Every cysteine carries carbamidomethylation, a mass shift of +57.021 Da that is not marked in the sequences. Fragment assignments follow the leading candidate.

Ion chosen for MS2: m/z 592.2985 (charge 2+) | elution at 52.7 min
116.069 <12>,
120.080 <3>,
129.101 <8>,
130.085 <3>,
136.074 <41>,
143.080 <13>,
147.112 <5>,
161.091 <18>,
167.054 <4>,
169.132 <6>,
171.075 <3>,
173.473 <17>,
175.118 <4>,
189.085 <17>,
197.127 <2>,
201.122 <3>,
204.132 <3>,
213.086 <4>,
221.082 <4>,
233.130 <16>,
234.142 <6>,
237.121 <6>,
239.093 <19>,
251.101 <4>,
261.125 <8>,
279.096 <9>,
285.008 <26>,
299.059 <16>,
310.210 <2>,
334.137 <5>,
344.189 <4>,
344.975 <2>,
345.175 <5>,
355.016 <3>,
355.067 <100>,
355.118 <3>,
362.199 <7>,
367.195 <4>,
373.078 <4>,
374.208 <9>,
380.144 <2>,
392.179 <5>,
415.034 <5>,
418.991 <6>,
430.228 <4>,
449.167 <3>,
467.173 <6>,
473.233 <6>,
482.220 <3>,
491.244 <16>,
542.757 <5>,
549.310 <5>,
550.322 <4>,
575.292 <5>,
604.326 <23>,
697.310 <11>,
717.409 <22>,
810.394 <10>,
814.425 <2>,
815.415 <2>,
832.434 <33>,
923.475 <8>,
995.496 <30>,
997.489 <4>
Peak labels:
y1 +K	147.112
y2 +S	234.142
y3 +Q	362.199
y4 +E	491.244
y5 +L	604.326
y6 +L	717.409
y7 +D	832.434
y8 +Y	995.496
b2 +ST	189.085
b4 +YD	467.173
y1-H2O	129.101
y1-NH3	130.085
y3-H2O	344.189
y3-NH3	345.175
y4-H2O	473.233
y7-H2O	814.425
y7-NH3	815.415
b2-H2O	171.075
b3-H2O	334.137
b4-H2O	449.167
a2	161.091
internal TYD	380.144
internal YDL	392.179
Imm-Y	136.074
Best match: STYDLLEQSK
Confidence in the match: high, 99%
Chemical formula: C51H82N12O20
Share of listed intensity explained: 42%
Backbone bonds with an ion: 8 of 9
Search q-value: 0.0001

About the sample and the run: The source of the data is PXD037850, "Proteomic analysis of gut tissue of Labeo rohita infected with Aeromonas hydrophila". This one is from Labeo rohita. Enzyme: trypsin. Instrument: Orbitrap Fusion, HCD.